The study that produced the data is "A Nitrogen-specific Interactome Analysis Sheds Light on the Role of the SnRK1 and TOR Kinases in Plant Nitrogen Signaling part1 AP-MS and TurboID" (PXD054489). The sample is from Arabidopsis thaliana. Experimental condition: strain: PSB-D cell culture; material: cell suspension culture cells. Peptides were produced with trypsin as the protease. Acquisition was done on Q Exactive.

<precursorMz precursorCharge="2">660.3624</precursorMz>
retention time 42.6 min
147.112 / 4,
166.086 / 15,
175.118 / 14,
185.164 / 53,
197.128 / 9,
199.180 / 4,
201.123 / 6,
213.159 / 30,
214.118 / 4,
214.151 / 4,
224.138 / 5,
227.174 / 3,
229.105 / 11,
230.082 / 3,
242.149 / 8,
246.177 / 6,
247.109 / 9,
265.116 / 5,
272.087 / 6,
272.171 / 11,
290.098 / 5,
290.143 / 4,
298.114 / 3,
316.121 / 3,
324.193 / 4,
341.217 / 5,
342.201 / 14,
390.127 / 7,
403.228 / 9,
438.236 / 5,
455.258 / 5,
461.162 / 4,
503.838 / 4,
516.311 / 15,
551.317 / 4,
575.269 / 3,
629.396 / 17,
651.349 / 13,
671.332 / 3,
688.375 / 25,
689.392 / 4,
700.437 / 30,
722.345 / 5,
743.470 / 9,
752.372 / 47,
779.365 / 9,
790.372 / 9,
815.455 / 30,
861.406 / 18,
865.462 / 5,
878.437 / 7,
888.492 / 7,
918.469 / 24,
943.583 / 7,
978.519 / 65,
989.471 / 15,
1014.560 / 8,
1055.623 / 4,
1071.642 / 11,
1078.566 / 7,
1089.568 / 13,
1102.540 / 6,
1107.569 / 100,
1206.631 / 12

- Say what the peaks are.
  y1 at 175.118 | a2 at 185.164 | int(LL-28) at 199.180 | b2 at 213.159 | int(LL) at 227.174 | y2 at 290.143 | b3-18 at 324.193 | b3 at 342.201 | y3 at 403.228 | y4 at 516.311 | y5 at 629.396 | precursor-18^2 at 651.349 | y6 at 700.437 | y7 at 815.455 | y8 at 978.519 | y9 at 1107.569 | y10 at 1206.631

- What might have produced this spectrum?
  LVEYDALLLDR - almost certain

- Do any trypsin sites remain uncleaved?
  No, none.